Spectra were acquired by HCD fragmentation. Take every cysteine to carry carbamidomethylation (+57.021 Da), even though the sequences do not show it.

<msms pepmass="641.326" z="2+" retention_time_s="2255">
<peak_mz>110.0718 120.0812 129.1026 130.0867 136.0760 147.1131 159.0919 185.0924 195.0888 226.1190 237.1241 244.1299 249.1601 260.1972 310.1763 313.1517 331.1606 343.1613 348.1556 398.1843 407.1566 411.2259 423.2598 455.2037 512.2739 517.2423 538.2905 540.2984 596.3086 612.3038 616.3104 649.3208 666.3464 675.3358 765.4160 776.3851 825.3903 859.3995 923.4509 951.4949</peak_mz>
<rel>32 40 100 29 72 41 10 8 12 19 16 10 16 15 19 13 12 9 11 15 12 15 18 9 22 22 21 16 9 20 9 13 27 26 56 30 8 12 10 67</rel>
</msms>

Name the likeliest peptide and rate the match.
SDKWVQDYIK
Confidence in the match: confident

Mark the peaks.
y1 147.1131
y2 260.1972
y3 423.2598
y4 538.2905
y5 666.3464
y6 765.4160
y7 951.4949
y8^2 540.2984
b3 331.1606
b4 517.2423
b5 616.3104
b7 859.3995
y1-H2O 129.1026
y1-NH3 130.0867
y5-NH3 649.3208
b3-H2O 313.1517
internal-DK 244.1299
internal-VQD 343.1613
internal-QDY 407.1566
imm. Y 136.0760
imm. W 159.0919

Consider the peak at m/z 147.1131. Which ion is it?
The ion at m/z 147.1131 is y1, corresponding to the last residue (K), charge 1+.

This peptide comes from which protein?
C-C motif chemokine 14 (CCL14, Q16627), residues 79 to 88.

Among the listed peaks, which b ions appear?
b3, b4, b5 and b7.

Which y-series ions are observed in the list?
y1, y2, y3, y4, y5, y6, y7 and y8.